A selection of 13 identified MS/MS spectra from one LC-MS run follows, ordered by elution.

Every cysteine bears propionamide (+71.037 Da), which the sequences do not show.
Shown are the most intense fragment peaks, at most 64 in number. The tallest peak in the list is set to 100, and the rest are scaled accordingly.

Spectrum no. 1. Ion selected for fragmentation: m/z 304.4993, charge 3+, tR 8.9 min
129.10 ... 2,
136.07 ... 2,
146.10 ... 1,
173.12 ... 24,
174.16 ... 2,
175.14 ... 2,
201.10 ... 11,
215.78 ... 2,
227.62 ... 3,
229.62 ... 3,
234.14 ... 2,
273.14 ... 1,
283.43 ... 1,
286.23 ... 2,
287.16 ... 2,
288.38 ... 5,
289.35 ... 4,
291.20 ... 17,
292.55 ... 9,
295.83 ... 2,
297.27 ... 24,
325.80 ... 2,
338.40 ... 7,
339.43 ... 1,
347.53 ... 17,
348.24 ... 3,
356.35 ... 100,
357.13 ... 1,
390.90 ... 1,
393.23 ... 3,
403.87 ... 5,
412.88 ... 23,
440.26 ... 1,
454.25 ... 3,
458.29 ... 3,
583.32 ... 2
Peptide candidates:
- SLKEYGSK, 99%
Ions assigned: y1-H2O 129.10; imm. Y 136.07; a2 173.12; b2 201.10; y4++ 227.62; b4++ 229.62; y2 234.14; y3 291.20; y5++ 292.55; y6-H2O++ or y6-NH3++ 347.53; y6++ 356.35; y7-H2O++ 403.87; y7++ 412.88; y4 454.25; b4 458.29; y5 583.32

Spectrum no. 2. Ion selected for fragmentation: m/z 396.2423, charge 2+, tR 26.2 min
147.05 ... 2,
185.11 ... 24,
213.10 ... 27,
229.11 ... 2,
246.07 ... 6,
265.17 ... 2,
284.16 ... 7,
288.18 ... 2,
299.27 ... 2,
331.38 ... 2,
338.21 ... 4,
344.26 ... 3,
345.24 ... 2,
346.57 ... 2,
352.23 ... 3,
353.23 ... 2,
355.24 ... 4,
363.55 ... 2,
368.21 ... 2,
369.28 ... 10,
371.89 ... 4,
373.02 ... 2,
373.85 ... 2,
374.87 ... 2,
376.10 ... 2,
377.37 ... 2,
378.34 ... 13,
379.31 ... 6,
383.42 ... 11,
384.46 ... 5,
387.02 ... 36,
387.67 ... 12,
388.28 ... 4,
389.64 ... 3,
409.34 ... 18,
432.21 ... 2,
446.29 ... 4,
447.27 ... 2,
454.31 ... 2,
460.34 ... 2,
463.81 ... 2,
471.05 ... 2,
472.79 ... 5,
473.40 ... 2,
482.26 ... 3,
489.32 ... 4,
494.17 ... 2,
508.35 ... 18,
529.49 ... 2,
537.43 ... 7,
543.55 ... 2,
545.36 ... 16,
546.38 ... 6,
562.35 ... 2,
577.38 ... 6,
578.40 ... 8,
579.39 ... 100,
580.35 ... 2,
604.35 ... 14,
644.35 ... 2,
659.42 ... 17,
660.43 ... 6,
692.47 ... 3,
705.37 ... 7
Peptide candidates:
- VLAVAYR, 98%
Ions assigned: a2 185.11; b2 213.10; b3 284.16; y2 338.21; b4 383.42; precursor-H2O++ 387.02; y3 409.34; b5 454.31; y4 508.35; y5-NH3 562.35; y5 579.39; y5 M+1 580.35; y6 692.47

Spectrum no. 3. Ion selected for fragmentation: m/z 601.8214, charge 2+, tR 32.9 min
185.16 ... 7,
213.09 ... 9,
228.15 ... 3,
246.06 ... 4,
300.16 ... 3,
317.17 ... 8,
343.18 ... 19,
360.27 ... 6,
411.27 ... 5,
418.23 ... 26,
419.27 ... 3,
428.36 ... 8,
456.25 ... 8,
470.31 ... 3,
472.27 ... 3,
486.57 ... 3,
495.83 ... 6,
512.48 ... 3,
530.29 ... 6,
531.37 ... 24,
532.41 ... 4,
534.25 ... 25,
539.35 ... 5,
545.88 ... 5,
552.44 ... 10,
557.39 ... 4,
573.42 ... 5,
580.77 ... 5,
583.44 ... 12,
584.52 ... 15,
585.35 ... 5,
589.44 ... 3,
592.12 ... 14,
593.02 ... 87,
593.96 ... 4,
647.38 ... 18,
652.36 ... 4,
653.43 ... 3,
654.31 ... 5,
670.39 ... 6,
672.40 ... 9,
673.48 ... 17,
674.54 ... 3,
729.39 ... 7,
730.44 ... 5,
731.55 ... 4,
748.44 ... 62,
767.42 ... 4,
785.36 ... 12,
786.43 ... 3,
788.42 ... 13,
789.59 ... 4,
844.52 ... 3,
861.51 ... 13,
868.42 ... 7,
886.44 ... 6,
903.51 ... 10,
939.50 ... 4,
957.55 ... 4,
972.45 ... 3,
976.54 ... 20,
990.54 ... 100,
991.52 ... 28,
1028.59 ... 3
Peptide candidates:
- VLSDDAALTAAR, 99%
Ions assigned: a2 185.16; b2 213.09; y2-H2O 228.15; y2 246.06; y3 317.17; y4 418.23; y4 M+1 419.27; y10++ 495.83; b5 530.29; y5 531.37; y5 M+1 532.41; y11++ 552.44; precursor-H2O++ 593.02; b7-H2O 654.31; b7 672.40; y7 673.48; y7 M+1 674.54; b8-H2O 767.42; b8 785.36; b8 M+1 786.43; y8 788.42; y8 M+1 789.59; b9-H2O 868.42; y9 903.51; b10-H2O 939.50; b10 957.55; y10-H2O 972.45; y10 990.54; y10 M+1 991.52; b11 1028.59

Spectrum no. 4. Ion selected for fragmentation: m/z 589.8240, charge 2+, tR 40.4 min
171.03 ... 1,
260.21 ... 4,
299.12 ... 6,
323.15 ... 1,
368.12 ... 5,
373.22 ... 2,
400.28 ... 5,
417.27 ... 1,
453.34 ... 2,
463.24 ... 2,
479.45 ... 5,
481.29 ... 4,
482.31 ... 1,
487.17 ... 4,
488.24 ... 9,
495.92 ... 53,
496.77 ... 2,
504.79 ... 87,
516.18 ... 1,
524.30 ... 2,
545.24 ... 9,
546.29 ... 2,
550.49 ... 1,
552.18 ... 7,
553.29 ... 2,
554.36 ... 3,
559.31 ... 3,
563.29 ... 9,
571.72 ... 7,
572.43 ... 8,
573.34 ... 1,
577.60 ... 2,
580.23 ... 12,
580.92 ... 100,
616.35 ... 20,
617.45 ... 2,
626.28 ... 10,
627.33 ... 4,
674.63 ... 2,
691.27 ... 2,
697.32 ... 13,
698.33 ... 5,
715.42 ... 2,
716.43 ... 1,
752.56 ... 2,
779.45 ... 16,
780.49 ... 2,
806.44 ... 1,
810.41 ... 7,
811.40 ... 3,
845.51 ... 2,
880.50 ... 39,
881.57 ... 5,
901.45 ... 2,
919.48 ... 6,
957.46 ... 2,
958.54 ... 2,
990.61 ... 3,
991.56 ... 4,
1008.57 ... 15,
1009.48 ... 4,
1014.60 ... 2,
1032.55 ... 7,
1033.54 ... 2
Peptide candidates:
- AVQTYQDILK, 99%
Ions assigned: y2 260.21; b3 299.12; b4 400.28; y4 488.24; y8-H2O++ 495.92; y8++ 504.79; b5-H2O 545.24; y9++ 554.36; b5 563.29; precursor-H2O++ 580.92; y5 616.35; y5 M+1 617.45; b6 691.27; y6 779.45; y6 M+1 780.49; y7 880.50; y7 M+1 881.57; b8-H2O 901.45; b8 919.48; y8-H2O 990.61; y8-NH3 991.56; y8 1008.57; y8 M+1 1009.48; b9 1032.55; b9 M+1 1033.54

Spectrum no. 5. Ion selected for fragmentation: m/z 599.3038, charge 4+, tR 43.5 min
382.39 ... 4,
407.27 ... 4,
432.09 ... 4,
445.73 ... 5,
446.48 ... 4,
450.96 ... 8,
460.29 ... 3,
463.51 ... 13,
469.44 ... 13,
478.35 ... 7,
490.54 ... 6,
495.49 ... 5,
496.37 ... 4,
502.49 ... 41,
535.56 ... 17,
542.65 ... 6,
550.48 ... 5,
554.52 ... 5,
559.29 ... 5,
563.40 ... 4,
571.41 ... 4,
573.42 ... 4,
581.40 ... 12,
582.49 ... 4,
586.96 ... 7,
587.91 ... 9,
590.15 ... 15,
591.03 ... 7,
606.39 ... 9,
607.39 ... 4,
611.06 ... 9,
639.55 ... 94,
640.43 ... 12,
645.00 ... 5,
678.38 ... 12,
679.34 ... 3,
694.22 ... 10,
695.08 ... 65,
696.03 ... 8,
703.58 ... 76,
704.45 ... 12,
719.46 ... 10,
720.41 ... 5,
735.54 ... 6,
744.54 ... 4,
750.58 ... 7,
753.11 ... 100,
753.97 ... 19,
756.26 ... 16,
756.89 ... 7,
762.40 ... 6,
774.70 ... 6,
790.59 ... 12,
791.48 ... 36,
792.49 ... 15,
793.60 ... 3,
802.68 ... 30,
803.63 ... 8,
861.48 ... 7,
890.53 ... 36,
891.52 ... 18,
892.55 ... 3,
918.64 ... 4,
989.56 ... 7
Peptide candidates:
- KFGETDIVVQGIEAHHEEVEK, 99%
Ions assigned: y12+++ 469.44; y13+++ 502.49; y14+++ 535.56; b5 563.40; b11++ 587.91; y10++ 611.06; y11++ 639.55; b6 678.38; b6 M+1 679.34; y12++ 703.58; y13++ 753.11; y20+++ 756.26; b7 791.48; b7 M+1 792.49; y14++ 802.68; b8 890.53; b8 M+1 891.52; b9 989.56

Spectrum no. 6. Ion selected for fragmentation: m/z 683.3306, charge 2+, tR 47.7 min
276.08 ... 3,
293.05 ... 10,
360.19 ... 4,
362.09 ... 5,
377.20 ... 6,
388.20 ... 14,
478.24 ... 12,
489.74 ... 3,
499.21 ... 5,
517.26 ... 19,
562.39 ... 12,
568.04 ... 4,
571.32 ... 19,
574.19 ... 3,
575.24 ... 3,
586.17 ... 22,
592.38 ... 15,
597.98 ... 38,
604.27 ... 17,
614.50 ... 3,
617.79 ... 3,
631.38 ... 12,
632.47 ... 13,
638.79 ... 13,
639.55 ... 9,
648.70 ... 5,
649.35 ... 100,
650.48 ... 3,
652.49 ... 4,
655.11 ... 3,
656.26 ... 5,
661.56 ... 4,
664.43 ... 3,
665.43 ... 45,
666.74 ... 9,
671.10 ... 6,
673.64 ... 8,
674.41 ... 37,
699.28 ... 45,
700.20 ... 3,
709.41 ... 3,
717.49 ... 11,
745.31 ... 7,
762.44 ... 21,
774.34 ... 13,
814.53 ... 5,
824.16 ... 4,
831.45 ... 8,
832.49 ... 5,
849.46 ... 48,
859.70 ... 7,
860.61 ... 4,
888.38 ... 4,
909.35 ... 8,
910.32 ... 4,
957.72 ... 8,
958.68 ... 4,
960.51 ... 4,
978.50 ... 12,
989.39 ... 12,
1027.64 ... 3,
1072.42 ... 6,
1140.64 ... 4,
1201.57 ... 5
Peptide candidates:
- [-17.0265]-QLYESLGNTTEK, 99%
Ions assigned: y2 276.08; y3 377.20; b3 388.20; y4 478.24; y9++ 489.74; b4-H2O 499.21; b4 517.26; y10-H2O++ 562.39; y10++ 571.32; y5-NH3 575.24; b5-H2O 586.17; y5 592.38; b5 604.27; y6-H2O 631.38; y6 649.35; y6 M+1 650.48; precursor-H2O++ 674.41; b6-H2O 699.28; b6-H2O M+1 700.20; b6 717.49; y7-NH3 745.31; y7 762.44; b7 774.34; y8-H2O 831.45; y8 849.46; b8 888.38; y9-H2O 960.51; y9 978.50; b9 989.39; b11-H2O 1201.57

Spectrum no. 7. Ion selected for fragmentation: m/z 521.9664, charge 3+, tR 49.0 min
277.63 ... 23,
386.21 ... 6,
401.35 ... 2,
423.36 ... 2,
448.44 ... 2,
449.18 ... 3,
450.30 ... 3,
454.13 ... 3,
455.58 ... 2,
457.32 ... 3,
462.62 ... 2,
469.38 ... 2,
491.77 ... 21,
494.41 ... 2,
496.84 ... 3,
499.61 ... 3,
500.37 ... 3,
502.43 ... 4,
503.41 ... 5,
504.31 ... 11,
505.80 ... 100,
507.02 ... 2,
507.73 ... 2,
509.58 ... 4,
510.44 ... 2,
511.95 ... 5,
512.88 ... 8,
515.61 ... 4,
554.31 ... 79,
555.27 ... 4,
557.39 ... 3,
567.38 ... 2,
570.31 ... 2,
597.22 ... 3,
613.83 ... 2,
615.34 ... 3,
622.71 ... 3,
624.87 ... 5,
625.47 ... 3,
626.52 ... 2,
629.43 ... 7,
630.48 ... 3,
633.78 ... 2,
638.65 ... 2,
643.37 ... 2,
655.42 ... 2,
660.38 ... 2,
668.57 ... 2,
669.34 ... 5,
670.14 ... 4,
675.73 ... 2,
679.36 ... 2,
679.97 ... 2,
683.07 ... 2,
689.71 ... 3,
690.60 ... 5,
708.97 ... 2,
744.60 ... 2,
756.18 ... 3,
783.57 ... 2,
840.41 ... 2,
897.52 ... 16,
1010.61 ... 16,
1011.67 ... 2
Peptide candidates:
- KVDDVLLGGIPAPNR, 99%
Ions assigned: y5++ 277.63; y3 386.21; y4 457.32; y10++ 504.31; b10++ 505.80; y5 554.31; y5 M+1 555.27; b5 557.39; b9 897.52; b10 1010.61; b10 M+1 1011.67

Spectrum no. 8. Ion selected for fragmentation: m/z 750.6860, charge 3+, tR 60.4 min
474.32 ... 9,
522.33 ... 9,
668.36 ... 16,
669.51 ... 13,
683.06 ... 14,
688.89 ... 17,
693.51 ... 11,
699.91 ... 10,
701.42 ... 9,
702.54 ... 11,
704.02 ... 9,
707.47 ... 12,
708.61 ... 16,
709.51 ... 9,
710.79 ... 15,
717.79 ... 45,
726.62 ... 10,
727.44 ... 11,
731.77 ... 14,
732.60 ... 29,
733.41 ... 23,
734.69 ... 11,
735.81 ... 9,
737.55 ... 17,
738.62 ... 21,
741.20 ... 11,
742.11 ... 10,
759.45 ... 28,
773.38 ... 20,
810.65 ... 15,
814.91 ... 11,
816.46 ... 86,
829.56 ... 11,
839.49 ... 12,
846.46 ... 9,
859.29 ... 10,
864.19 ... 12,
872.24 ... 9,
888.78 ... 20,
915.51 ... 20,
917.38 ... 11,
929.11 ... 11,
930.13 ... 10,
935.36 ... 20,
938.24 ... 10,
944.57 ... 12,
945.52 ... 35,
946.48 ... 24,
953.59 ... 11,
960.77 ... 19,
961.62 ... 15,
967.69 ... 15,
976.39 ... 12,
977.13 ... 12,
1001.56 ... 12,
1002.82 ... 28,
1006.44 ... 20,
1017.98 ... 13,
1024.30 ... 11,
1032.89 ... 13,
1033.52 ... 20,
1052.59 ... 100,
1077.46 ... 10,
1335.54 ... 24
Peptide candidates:
- GTTGSEEMAAAAEEVGGEVEVVK, 99%
Ions assigned: y4 474.32; b14++ 668.36; y6 702.54; b15++ 717.79; y7 759.45; y8 816.46; b18++ 839.49; y9 915.51; b10-H2O 917.38; b10 935.36; b20-H2O++ 944.57; b20++ 953.59; y19++ 967.69; b11 1006.44; b22++ 1052.59; b12 1077.46; b14 1335.54

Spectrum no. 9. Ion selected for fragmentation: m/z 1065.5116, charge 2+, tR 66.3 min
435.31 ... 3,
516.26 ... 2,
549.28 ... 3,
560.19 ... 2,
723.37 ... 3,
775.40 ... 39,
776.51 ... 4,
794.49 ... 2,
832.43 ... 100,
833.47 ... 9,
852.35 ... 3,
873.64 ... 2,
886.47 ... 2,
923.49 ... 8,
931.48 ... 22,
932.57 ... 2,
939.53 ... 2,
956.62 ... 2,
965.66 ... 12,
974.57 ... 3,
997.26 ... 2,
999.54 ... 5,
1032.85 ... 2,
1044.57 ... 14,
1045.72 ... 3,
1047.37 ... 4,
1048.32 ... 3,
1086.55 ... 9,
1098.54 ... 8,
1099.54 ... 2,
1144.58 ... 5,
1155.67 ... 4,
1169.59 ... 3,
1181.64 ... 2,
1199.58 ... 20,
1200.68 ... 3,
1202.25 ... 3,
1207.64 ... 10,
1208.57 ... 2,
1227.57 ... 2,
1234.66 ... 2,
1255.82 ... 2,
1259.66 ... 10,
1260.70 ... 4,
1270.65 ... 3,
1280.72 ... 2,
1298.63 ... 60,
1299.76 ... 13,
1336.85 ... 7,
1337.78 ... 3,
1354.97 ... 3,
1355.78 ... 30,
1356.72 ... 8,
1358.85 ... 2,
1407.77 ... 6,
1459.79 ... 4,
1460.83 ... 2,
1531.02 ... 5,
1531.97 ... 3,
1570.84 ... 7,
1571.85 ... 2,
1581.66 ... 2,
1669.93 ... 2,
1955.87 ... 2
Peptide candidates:
- AEPYVYAEYLVGPENPYR, 99%
Ions assigned: y3 435.31; y4 549.28; b6 723.37; y6 775.40; b7 794.49; y7 832.43; y7 M+1 833.47; b8 923.49; y8 931.48; y8 M+1 932.57; y16++ 965.66; y9 1044.57; y9 M+1 1045.72; b9 1086.55; b10-H2O 1181.64; b10 1199.58; b10 M+1 1200.68; y10 1207.64; y10 M+1 1208.57; a11 1270.65; b11-H2O 1280.72; b11 1298.63; b11 M+1 1299.76; b12 1355.78; b12 M+1 1356.72; y12 1407.77; y13 1570.84; y13 M+1 1571.85; b14 1581.66; y14 1669.93; b17 1955.87

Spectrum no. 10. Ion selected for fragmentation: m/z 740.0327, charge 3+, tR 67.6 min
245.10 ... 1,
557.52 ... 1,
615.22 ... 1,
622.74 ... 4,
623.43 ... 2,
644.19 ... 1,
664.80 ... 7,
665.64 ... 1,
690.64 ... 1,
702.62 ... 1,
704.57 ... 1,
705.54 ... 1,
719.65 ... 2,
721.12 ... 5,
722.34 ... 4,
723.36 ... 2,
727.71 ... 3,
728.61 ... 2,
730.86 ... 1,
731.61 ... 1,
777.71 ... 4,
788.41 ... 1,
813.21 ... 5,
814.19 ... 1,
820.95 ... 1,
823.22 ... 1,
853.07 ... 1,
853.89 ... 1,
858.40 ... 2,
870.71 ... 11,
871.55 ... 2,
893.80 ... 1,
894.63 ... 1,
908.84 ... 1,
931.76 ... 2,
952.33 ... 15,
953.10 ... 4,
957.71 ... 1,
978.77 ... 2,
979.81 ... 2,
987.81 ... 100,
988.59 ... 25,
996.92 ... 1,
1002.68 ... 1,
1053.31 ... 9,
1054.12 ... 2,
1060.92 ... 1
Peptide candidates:
- LMAYDAILVDRQDFSFGEK, 99%
Ions assigned: y11++ 664.80; y12++ 721.12; y13++ 777.71; y14++ 813.21; y15++ 870.71; y16++ 952.33; y17++ 987.81; y18++ 1053.31

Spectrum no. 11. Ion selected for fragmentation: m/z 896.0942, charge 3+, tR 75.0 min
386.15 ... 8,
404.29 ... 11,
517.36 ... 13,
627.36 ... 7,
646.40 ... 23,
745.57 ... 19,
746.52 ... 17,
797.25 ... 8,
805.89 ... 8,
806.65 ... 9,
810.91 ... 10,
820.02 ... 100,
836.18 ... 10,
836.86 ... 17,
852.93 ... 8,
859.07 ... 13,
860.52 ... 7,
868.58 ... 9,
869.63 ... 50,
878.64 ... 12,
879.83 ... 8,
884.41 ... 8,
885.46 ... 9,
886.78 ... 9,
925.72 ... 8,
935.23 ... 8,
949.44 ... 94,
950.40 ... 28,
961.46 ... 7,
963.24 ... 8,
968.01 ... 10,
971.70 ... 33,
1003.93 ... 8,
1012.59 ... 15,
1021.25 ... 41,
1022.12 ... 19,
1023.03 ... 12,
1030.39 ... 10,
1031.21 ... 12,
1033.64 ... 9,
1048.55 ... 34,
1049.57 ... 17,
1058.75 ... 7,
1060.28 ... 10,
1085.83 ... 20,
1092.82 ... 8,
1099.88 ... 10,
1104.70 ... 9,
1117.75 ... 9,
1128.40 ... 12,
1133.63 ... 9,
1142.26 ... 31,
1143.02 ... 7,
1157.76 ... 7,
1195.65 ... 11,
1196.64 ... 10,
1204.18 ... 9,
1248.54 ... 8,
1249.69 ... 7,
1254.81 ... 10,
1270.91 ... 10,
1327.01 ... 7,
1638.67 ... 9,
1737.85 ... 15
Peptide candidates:
- TGSFSFGGGYSSIDQFVGFVEIEQK, 90%
Ions assigned: y3-H2O 386.15; y3 404.29; y4 517.36; b6 627.36; y5 646.40; y6 745.57; b16-H2O++ or y14-H2O++ 810.91; y14++ or b16++ 820.02; b17-H2O++ 860.52; b17++ 869.63; y8 949.44; y8 M+1 950.40; b10 961.46; b19++ 971.70; b20++ 1021.25; b11-H2O or y19++ 1030.39; y9 or b11 1048.55; b21++ 1085.83; b22++ 1142.26; y10 1195.65; y10 M+1 1196.64; b13 1248.54; b13 M+1 1249.69; b24++ 1270.91; b16 1638.67; b17 1737.85

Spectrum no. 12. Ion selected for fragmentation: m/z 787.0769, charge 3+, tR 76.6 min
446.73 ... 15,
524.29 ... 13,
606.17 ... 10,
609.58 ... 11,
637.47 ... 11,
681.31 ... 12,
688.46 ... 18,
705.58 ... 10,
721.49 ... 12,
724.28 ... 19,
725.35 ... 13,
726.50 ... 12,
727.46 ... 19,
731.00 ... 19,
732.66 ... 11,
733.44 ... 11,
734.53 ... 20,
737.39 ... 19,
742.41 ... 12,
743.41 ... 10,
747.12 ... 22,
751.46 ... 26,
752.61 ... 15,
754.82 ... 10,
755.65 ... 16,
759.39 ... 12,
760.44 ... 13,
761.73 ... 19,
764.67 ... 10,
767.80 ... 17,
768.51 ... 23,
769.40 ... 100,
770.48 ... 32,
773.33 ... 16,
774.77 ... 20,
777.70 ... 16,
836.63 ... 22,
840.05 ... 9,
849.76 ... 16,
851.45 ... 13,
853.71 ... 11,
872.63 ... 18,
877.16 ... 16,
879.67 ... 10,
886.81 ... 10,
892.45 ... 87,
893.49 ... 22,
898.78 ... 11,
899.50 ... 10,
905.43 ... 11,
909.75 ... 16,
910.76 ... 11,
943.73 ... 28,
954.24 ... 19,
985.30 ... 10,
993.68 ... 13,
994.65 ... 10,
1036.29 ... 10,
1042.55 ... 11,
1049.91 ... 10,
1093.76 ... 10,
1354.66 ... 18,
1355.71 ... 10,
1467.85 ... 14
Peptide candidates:
- GGFIVDVYGLEGFLPASLAMFR, 90%
Ions assigned: y4 524.29; y5 637.47; b7 688.46; y6 724.28; b14++ 734.53; y14++ 754.82; y15++ 836.63; b8 851.45; y8 892.45; y8 M+1 893.49; y17++ 943.73; b19++ 954.24; y19++ 1049.91; b13 1354.66; b13 M+1 1355.71; b14 1467.85

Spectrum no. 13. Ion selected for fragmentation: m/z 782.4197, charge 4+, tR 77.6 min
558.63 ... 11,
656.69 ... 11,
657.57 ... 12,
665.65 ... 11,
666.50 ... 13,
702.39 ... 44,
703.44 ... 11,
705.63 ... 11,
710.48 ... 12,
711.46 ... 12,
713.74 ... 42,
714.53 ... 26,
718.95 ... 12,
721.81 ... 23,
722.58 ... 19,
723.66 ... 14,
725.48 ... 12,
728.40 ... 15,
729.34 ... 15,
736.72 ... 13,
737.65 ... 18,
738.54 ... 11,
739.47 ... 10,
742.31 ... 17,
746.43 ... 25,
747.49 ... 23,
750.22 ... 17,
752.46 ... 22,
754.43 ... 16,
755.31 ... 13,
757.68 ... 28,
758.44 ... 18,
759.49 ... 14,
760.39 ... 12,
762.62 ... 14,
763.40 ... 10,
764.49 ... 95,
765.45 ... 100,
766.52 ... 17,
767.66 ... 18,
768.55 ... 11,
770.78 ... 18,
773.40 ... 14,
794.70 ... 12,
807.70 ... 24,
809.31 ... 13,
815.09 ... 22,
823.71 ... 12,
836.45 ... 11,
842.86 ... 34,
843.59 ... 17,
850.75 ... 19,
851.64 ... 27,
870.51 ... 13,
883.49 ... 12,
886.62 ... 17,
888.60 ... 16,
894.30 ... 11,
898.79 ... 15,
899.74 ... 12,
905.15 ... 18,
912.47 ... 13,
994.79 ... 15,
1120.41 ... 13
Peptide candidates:
- FM[+15.9949]PLALAENLLTIAVSNPLDVWPTEDIK, 90%
Ions assigned: y6 702.39; y6 M+1 703.44; y15++ 842.86; y7 888.60

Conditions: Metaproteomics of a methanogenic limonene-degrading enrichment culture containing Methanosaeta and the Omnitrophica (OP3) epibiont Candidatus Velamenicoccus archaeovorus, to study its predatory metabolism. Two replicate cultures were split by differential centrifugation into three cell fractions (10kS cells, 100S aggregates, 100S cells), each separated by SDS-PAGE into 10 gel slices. The protease here was trypsin. MS instrument: LTQ Orbitrap Velos | fragmentation: CID. Fragment masses are of low resolution, good to about 0.5 m/z.